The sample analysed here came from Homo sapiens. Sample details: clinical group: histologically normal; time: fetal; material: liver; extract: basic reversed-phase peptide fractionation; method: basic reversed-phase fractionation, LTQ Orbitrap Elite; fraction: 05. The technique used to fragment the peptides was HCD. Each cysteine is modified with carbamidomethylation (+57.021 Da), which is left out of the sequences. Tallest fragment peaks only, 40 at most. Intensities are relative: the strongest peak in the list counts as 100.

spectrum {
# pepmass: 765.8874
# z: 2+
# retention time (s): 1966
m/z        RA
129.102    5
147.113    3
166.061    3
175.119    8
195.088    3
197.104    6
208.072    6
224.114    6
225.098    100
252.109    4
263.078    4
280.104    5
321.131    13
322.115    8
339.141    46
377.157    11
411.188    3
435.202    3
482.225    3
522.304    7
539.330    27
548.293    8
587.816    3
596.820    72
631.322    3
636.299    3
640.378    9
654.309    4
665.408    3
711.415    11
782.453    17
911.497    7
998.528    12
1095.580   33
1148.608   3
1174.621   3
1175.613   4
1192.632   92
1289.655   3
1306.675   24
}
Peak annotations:
mz,ion
175.119,y1 +R
539.330,y5
640.378,y6 +T
711.415,y7 +A
782.453,y8 +A
911.497,y9 +E
998.528,y10 +S
1095.580,y11 +P
548.293,y11++
1192.632,y12 +P
596.820,y12++
1306.675,y13 +N
225.098,b2 +SH
339.141,b3 +N
522.304,y5-NH3
1174.621,y12-H2O
1175.613,y12-NH3
587.816,y12-H2O++
1289.655,y13-NH3
321.131,b3-H2O
322.115,b3-NH3
197.104,a2
224.114,internal HN-CO
252.109,internal HN
411.188,internal PPSE
482.225,internal PPSEA
Sequences that fit:
#1 SHNPPSEAATPPVAR: 99%
Mods: none | Monoisotopic mass: 1529.7587 Da | Precursor mass error: +1.0 ppm | Matched intensity: 90% | Source protein: Ataxin-2 (ATXN2, Q99700) | Position in protein: 651-665 | Taxon: Homo sapiens | Neutral mass: 1529.760 Da